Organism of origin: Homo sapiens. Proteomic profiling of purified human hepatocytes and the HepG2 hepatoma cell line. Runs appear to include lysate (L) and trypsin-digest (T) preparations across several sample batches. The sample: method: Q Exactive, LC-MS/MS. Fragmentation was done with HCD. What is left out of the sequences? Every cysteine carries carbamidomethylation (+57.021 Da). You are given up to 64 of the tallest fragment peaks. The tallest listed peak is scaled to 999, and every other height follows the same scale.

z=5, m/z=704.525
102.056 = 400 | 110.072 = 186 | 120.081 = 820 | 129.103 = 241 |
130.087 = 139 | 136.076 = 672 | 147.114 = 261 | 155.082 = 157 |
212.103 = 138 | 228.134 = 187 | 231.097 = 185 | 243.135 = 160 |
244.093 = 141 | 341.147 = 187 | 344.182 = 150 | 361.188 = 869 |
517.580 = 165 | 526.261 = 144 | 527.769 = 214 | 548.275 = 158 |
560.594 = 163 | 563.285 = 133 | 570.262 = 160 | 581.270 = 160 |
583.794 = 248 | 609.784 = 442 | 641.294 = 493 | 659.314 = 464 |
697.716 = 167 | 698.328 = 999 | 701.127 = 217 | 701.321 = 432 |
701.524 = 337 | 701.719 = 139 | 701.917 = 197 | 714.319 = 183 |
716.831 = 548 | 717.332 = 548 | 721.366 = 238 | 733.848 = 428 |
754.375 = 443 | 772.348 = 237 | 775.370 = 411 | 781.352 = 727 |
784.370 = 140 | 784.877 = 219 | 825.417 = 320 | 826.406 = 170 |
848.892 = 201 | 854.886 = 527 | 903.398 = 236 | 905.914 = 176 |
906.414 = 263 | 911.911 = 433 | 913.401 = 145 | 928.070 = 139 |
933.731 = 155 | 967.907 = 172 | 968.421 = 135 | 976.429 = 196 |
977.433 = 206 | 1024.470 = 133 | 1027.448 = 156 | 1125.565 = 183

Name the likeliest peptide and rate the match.
PGGEEVLREQAGGDATENFEDVGHSTDAREMSK
Estimated probability: 0.99

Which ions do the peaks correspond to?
{"immonium E": 102.056, "immonium H": 110.072, "immonium F": 120.081, "y1-H2O": 129.103, "y1-NH3": 130.087, "y1": 147.114, "b2": 155.082, "b3": 212.103, "int. TE": 231.097, "int. EN": 244.093, "b4": 341.147, "y6++": 361.188, "b10++": 548.275, "y15+++": 570.262, "y10++": 581.270, "b11++": 583.794, "y11++": 609.784, "y12++": 659.314, "b14++": 698.328, "y13++": 716.831, "y13++ 13C": 717.332, "y6": 721.366, "b15++": 733.848, "y14-H2O++": 772.348, "b16-H2O++": 775.370, "y14++": 781.352, "b16++": 784.370, "b16++ 13C": 784.877, "b17++": 848.892, "y15++": 854.886, "y16-NH3++": 903.398, "b18++": 905.914, "b18++ 13C": 906.414, "y16++": 911.911, "y17-NH3++": 967.907, "y17++": 976.429, "y9": 1024.470}

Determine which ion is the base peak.
The identity of the m/z 698.328 peak is b14++: the first 14 residues (PGGEEVLREQAGGD), charge 2+.

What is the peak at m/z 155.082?
That's b2 at m/z 155.082, in other words the first 2 residues (PG), charge 1+.